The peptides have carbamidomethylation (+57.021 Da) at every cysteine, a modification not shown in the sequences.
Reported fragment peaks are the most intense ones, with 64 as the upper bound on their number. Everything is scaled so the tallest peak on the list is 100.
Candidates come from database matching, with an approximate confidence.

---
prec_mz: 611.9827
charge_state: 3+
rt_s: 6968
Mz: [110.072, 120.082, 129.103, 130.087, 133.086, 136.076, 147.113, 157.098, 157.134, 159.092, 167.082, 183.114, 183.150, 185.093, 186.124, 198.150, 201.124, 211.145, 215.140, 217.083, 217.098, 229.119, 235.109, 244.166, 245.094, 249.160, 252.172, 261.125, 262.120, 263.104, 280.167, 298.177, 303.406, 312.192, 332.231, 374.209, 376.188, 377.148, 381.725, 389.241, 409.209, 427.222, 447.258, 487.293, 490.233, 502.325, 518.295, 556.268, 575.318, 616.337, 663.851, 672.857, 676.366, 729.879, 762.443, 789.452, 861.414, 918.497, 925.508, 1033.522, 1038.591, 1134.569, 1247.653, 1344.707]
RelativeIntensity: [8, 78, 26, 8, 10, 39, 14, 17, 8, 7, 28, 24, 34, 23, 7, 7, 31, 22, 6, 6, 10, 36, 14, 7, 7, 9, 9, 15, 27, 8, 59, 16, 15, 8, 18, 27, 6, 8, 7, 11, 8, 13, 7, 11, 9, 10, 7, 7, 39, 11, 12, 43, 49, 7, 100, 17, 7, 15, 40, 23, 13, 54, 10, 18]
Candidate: LDFNPLTDELTGADGKK [99%]
Mods: none; Chemical formula: C80H128N20O29; Monoisotopic mass: 1832.9156 Da; Mass error: +5.8 ppm; Matched intensity: 55%; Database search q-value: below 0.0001; Precursor neutral mass: 1832.926 Da
Peak identities: 147.113 = y1 | 332.231 = y3 | 447.258 = y4 | 518.295 = y5 | 575.318 = y6 | 676.366 = y7 | 789.452 = y8 | 918.497 = y9 | 1033.522 = y10 | 1134.569 = y11 | 1247.653 = y12 | 1344.707 = y13 | 672.857 = y13^2 | 729.879 = y14^2 | 229.119 = b2 | 376.188 = b3 | 490.233 = b4 | 129.103 = y1-H2O | 130.087 = y1-NH3 | 663.851 = y13-H2O^2 | 201.124 = a2 | 183.150 = int. PL-CO | 186.124 = int. GK | 211.145 = int. PL | 215.140 = int. LT | 217.083 = int. TD | 235.109 = int. DF-CO | 262.120 = int. FN | 263.104 = int. DF | 312.192 = int. PLT | 377.148 = int. DFN | 427.222 = int. PLTD | 556.268 = int. PLTDE | 120.082 = Imm-F

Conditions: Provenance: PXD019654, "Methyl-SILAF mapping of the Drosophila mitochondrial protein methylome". Organism(s): Drosophila melanogaster. Proteins were cut into peptides with trypsin. MS2 fragmentation method: HCD.